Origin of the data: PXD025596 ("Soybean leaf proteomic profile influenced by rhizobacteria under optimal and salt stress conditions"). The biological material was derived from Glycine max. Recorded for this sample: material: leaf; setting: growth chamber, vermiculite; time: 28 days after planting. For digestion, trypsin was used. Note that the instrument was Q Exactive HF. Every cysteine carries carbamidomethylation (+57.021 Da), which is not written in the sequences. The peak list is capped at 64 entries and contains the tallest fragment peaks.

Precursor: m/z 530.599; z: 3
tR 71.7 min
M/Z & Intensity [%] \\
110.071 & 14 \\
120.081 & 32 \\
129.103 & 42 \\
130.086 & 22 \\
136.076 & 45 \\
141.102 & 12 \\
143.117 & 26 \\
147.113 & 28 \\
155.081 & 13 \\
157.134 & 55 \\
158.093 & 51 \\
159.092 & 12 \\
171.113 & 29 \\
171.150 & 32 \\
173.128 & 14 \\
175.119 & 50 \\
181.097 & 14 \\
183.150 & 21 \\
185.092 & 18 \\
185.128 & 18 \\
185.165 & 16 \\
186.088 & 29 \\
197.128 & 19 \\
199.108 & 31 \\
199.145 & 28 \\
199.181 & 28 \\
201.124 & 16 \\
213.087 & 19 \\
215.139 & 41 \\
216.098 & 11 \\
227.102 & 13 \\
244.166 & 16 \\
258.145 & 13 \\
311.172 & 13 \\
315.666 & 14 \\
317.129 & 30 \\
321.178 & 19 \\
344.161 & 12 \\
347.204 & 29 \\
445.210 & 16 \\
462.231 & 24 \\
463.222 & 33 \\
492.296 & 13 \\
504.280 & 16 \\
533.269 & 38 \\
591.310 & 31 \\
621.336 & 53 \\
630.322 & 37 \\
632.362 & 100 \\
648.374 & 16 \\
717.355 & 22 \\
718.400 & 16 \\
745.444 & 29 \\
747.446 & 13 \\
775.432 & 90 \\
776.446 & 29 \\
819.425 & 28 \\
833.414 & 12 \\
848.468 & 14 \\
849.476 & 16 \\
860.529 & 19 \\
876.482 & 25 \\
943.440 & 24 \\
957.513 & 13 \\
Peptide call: ALPTYTPESPADATR
How sure: 99%
Not ruled out: none in contention
Modified residues: none
Bonds covered: 8 of 14
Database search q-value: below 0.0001
Neutral mass: 1588.775 Da
Peak annotations: immonium Y 136.076; a2 157.134; y1-17 158.093; y1 175.119; b2 185.128; y6^2 315.666; y3 347.204; y4-17 445.210; y4 462.231; y9-18^2 463.222; y5 533.269; y6 630.322; y7 717.355; y9 943.440